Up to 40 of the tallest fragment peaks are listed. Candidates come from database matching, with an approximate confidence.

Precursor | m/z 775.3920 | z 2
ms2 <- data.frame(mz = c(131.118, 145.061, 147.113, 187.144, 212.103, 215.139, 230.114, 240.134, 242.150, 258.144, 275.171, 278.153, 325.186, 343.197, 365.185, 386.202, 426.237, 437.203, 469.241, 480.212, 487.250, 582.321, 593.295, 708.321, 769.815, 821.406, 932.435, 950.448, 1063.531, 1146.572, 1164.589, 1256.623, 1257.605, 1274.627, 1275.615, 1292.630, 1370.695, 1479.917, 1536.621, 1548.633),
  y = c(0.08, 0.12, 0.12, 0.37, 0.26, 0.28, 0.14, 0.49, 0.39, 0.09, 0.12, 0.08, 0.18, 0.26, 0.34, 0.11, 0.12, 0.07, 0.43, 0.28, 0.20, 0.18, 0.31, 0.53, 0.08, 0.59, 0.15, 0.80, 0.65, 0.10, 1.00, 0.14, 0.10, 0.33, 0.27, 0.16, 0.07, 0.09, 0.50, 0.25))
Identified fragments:
b(1)	145.06
y(1)	147.11
internal TL-CO	187.14
internal QT-H2O	212.10
internal TL	215.14
internal QT	230.11
b(2)-H2O	240.13
internal LQ	242.15
b(2)	258.14
y(2)	278.15
internal LQT-H2O	325.19
internal LQT	343.20
y(3)	365.19
b(3)	386.20
b(4)-H2O	469.24
y(4)	480.21
b(4)	487.25
b(5)-H2O	582.32
y(5)	593.30
y(6)	708.32
y(7)	821.41
y(8)-H2O	932.44
y(8)	950.45
y(9)	1063.53
y(10)-H2O	1146.57
y(10)	1164.59
y(11)-H2O	1274.63
y(11)-NH3	1275.62
y(11)	1292.63
Call: (+43.01)-TLQTLEIDLDSMK
Confidence in the match: probable
Other contenders: n/a
PTMs: carbamylation on the N-terminus
Elemental formula: C65H112N16O25S
Error: -0.7 ppm
Intensity explained: 85%
Backbone bonds with an ion: 12 of 12
Protein: Keratin, type I cytoskeletal 18 (Krt18, Q5BJY9)
Location: 295-307
Order not shown by the fragments: none

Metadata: Source organism: Rattus norvegicus. NGF-differentiated PC12 cells were lysed in 8 M urea, reduced, alkylated and digested with trypsin/Lys-C; phosphopeptides were enriched with TiO2. Nano-LC on a PepMap C18 column, 180 min gradient, Q Exactive, label-free quantification. Protein cleavage by trypsin. These spectra were measured on Q Exactive.